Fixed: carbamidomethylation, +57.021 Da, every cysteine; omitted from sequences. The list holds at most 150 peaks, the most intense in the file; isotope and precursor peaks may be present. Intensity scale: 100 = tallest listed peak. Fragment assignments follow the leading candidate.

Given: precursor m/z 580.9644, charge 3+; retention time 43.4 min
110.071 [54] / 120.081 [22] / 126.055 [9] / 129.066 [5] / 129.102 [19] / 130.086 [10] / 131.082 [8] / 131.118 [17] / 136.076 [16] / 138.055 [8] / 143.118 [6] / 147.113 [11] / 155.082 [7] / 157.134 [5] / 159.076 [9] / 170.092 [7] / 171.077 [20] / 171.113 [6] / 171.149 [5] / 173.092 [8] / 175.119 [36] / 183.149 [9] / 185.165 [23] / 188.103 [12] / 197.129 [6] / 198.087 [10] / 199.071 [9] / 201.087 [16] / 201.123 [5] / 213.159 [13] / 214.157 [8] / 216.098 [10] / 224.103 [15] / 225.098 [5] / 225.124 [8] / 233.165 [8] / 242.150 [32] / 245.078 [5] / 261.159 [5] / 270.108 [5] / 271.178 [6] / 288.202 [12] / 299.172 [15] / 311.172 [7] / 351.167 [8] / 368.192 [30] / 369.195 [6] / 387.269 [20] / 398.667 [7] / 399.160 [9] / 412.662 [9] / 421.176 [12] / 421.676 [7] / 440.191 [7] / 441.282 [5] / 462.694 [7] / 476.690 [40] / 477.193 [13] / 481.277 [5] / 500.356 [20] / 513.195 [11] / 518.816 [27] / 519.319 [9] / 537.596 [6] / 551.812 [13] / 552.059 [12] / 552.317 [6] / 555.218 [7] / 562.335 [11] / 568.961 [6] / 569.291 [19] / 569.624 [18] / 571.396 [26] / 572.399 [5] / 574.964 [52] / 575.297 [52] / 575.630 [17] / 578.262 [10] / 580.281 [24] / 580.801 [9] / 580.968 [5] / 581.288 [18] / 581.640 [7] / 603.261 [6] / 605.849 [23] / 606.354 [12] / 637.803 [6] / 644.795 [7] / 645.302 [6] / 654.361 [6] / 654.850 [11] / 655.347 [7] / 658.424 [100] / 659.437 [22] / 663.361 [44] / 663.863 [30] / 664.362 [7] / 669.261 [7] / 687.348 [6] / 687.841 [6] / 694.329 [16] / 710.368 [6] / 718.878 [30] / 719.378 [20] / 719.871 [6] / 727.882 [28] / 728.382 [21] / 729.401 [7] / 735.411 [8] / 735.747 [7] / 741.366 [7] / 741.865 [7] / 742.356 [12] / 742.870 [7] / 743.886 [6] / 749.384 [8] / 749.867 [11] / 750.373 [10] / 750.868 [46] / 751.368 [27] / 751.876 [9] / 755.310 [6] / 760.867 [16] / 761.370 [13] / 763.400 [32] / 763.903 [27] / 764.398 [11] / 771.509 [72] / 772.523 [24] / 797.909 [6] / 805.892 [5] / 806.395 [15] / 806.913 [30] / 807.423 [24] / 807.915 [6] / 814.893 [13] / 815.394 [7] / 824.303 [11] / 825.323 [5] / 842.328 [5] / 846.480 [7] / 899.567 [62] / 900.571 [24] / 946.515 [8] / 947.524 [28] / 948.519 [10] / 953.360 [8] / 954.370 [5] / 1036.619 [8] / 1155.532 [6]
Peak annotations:
ion	m/z
y1	175.119
y2	288.202
y3	387.269
y4	500.356
y5	571.396
y6	658.424
y7	771.509
y8	899.567
y9	1036.619
y9²⁺	518.816
y10²⁺	562.335
y11²⁺	605.849
y12²⁺	663.361
y13²⁺	727.882
y14²⁺	763.400
y15²⁺	806.913
b2	216.098
b8	842.328
y2-NH3	271.178
y8-H2O²⁺	441.282
y12-H2O²⁺	654.361
y12-NH3²⁺	654.850
y13-H2O²⁺	718.878
y15-H2O²⁺	797.909
b2-H2O	198.087
b2-NH3	199.071
b3-NH3	270.108
b5-H2O	513.195
b8-H2O²⁺	412.662
b9-NH3	953.360
b9-H2O²⁺	476.690
a2	188.103
parent-H2O³⁺	574.964
parent³⁺	580.968
int(SA-CO)	131.082
int(SA)	159.076
int(AE-CO)	173.092
int(LV-CO)	185.165
int(AE)	201.087
int(IS)	201.123
int(LV)	213.159
int(QI-CO)	214.157
int(SH)	225.098
int(QI)	242.150
int(ED)	245.078
int(SSHQ)	440.191
imm(H)	110.071
b9-H2O²⁺ 13C	477.193
y9²⁺ 13C	519.319
y5 13C	572.399
parent-H2O³⁺ 13C	575.297
parent-H2O³⁺ 13C2	575.630
y11²⁺ 13C	606.354
y12-NH3²⁺ 13C	655.347
y12²⁺ 13C	663.863
y12²⁺ 13C2	664.362
y13-H2O²⁺ 13C	719.378
y13²⁺ 13C	728.382
y14²⁺ 13C	763.903
y14²⁺ 13C2	764.398
y8 13C	900.571
b9-NH3 13C	954.370
Rank 1: QSAEDSSHQISALVLR
Reliability: 0.99
Also possible: n/a
Chemical formula: C72H121N23O27; Mass error: -5.1 ppm; Matched intensity: 56%; Bond coverage: 15 of 15; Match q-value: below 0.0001; Organism: Mus musculus

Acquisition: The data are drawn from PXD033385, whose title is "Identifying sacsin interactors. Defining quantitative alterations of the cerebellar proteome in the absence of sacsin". Species listed for the study: Homo sapiens and Mus musculus. Conditions of this sample: strain: C57BL/6; material: cerebellum; genotype: Sacs knockout; extract: whole tissue lysate (8 M urea); method: Orbitrap Exploris 480. The digest was prepared with trypsin. Fragmentation type: HCD.